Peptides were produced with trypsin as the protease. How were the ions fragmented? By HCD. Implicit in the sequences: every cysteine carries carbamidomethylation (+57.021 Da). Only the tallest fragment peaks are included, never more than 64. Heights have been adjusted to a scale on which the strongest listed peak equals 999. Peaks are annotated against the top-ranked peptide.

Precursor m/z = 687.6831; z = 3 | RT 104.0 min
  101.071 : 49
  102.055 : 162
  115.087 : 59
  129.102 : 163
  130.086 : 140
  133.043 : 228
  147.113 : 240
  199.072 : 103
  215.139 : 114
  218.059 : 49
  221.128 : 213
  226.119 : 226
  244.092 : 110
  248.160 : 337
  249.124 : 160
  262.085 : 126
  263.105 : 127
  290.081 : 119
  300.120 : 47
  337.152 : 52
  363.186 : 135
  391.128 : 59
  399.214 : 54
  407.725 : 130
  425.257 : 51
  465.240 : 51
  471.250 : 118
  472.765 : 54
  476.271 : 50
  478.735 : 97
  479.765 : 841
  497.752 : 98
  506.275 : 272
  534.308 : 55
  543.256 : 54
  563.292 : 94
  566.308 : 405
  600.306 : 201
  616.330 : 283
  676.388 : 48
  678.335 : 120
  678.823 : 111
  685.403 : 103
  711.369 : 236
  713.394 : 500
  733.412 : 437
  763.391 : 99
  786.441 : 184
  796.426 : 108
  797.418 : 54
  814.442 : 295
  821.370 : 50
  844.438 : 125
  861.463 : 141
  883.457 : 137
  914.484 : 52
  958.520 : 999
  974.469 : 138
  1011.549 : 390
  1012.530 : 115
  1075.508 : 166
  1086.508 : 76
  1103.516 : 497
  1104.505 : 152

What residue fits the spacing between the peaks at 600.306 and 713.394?
A residue mass of 113.084, that of leucine or isoleucine (L/I), matches the observed gap of 113.088.

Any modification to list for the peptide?
The answer is no.

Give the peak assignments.
958.520	y9
479.765	y9 2+
713.394	b6
1103.516	b9
733.412	y7
248.160	y2
814.442	b7
147.113	y1
133.043	immonium C(cam)
226.119	int PQ
600.306	b5
786.441	a7
129.102	y1-H2O
102.055	immonium E
861.463	y8
130.086	y1-NH3
974.469	b8
363.186	y3
407.725	b7 2+
262.085	int TC
844.438	y8-NH3
290.081	int CE
471.250	y9-NH3 2+
215.139	int IT
796.426	b7-H2O
685.403	a6
478.735	b8-H2O 2+
391.128	int TCE
399.214	b7-NH3 2+
797.418	b7-NH3
543.256	b9-H2O 2+
476.271	y4
101.071	a1
676.388	y6

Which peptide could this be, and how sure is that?
  QTRDVITCEPQGSLIDTK [secure]

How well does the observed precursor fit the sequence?
The mass error is +3.2 ppm, as the calculated m/z is 687.6809.

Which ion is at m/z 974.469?
Ion: b8. m/z: 974.469. Corresponds to the first 8 residues (QTRDVITC), charge 1+.

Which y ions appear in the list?
y1, y2, y3, y4, y6, y7, y8 and y9.

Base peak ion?
Assignment for m/z 958.520: y9, i.e. the last 9 residues (PQGSLIDTK), charge 1+.